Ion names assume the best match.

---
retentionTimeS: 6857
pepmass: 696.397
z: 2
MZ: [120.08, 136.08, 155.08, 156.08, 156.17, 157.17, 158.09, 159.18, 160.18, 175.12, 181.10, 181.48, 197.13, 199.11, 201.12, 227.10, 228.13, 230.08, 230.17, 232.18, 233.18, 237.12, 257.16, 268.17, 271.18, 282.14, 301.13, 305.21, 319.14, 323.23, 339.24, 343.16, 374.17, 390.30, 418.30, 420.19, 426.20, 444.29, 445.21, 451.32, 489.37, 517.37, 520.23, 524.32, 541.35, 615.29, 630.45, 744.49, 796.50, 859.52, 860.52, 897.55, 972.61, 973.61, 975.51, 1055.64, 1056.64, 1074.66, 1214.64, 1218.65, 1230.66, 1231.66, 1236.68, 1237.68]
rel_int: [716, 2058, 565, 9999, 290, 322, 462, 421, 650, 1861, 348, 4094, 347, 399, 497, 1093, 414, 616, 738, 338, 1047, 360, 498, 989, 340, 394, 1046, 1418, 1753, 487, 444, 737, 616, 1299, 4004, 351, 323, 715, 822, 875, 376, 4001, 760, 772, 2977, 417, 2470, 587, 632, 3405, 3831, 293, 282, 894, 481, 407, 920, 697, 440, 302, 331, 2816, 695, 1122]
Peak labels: 156.08 = y_1, 418.30 = b_1, 517.37 = b_2, 859.52 = b_5, 630.45 = b_3, 136.08 = imm. Y, 319.14 = y_2, 305.21 = cleaved tag, 390.30 = a_1, 301.13 = y_2-H2O, 343.16 = IND internal, 230.08 = ND internal, 744.49 = b_4, 228.13 = IN internal, 1055.64 = b_7-H2O, 489.37 = a_2, 420.19 = y_3, 972.61 = b_6
Plausible peptides: {"[TMTpro]-LVINDLTYH": "99%"}
Modified residues: a TMTpro tag on the N-terminus | Formula: C58[13C]7H103N13[15N]2O18 | Cleavages seen: 8 of 8 | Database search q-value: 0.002 | Cleavage: one end was not made by the enzyme | Residues whose order the peaks leave open: none

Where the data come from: The study covers Homo sapiens and Mus musculus. Experimental condition: run type: fraction series; material: hippocampus; tmt channels: wild type and Crbn knockout mice (4 each); fraction: 14. The protein sample was treated with trypsin for digestion. Fragmentation was carried out by HCD, with Orbitrap Eclipse as the instrument.